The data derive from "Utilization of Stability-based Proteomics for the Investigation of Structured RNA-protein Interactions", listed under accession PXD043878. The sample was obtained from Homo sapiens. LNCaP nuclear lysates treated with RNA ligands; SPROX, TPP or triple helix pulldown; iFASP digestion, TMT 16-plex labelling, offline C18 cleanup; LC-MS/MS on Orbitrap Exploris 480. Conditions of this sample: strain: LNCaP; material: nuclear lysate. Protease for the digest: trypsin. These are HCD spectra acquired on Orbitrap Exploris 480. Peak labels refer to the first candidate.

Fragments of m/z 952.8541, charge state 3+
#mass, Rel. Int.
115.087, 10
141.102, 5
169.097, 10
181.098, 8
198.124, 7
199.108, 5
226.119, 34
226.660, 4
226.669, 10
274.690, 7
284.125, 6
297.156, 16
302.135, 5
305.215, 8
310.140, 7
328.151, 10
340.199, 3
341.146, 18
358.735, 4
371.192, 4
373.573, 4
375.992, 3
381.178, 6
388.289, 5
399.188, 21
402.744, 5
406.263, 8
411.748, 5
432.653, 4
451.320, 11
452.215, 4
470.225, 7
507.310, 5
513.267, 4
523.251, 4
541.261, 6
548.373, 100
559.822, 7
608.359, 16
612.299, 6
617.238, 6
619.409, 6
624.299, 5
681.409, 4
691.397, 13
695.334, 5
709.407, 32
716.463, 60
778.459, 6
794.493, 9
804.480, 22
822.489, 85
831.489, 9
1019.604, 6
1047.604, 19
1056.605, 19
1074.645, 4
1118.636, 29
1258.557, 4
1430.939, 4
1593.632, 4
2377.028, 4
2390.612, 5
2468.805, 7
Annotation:
m/z 141.10: int AP-CO
m/z 169.10: int AP
m/z 181.10: int PT-H2O
m/z 198.12: int PQ-CO
m/z 199.11: int PT
m/z 226.12: int PQ
m/z 274.69: y2++
m/z 284.13: int DPA
m/z 297.16: int PQA
m/z 302.14: int TEA
m/z 305.22: whole tag
m/z 310.14: int PTE-H2O
m/z 328.15: int PTE
m/z 341.15: int PQD
m/z 358.74: y4++
m/z 381.18: int DPAP
m/z 399.19: int APTE
m/z 406.26: b1
m/z 451.32: y1
m/z 470.23: int PTEAA
m/z 507.31: b2
m/z 541.26: int PTEAAA
m/z 548.37: y2
m/z 608.36: b3
m/z 619.41: y3
m/z 624.30: int PQAPTE
m/z 681.41: a4
m/z 691.40: b4-H2O
m/z 709.41: b4
m/z 716.46: y4
m/z 794.49: a5
m/z 804.48: b5-H2O
m/z 822.49: b5
m/z 831.49: y5
m/z 1019.60: a7
m/z 1047.60: b7
m/z 1056.61: y7
m/z 1118.64: b8
Assignment: [+304.2071]-TTTTLPQAPTEAAAAAPQDPAPK[+304.2071] [0.99]
Molecular formula: C113[13C]14H208N28[15N]4O41 | Precursor error: -4.2 ppm | Matched intensity: 83% | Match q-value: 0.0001 | Protein match: Y-box-binding protein 3 (YBX3, P16989) | Precursor neutral mass: 2855.540 Da | Order not fixed by the main ion series: P6-Q7, P9-A16, P17-Q18